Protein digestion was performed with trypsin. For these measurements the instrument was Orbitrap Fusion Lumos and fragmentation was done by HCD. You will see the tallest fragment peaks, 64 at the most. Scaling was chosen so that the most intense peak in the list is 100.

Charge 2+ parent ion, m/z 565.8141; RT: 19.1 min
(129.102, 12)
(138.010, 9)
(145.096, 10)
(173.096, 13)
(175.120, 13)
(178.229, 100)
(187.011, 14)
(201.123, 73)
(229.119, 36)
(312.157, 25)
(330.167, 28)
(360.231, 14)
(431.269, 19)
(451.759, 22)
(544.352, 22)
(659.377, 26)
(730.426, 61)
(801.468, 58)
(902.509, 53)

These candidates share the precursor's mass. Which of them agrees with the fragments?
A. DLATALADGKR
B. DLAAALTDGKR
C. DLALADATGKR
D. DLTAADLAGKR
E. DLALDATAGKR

D

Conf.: 99%
Fragment annotation: y1 175.120; a2 201.123; b2 229.119; b3-H2O 312.157; b3 330.167; y3 360.231; y4 431.269; y9(2+) 451.759; y5 544.352; y6 659.377; y7 730.426; y8 801.468; y9 902.509